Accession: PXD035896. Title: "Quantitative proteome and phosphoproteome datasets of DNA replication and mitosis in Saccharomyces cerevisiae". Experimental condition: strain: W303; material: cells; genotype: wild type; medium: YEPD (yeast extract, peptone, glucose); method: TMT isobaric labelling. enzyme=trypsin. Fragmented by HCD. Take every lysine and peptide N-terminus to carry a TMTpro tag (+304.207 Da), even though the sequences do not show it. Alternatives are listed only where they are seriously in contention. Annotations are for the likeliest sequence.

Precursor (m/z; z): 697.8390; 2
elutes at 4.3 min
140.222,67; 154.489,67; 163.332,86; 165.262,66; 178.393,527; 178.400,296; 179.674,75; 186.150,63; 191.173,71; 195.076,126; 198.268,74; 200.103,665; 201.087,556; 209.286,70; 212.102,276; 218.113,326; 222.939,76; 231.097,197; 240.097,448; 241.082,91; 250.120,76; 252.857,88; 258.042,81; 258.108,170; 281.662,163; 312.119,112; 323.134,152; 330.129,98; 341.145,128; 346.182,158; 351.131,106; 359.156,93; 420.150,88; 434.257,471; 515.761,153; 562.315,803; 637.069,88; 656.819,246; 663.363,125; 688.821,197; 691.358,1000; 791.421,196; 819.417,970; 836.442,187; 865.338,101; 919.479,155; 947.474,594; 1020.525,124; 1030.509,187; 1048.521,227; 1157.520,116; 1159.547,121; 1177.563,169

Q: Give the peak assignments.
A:
y2 218.113
b1 434.257
b2 562.315
b3 691.358
b4 819.417
b5 947.474
b6 1048.521
b7 1177.563
y2-18 200.103
y2-17 201.087
y3-17 330.129
b6-18 1030.509
b7-18 1159.547
a3 663.363
a4 791.421
a5 919.479
a6 1020.525
TE internal 231.097
QE-18 internal 240.097
QE internal 258.108
QTE-18 internal 341.145
QTE internal 359.156

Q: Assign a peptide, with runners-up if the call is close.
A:
- EQEQQTEQA | firm

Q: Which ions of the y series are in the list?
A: y2.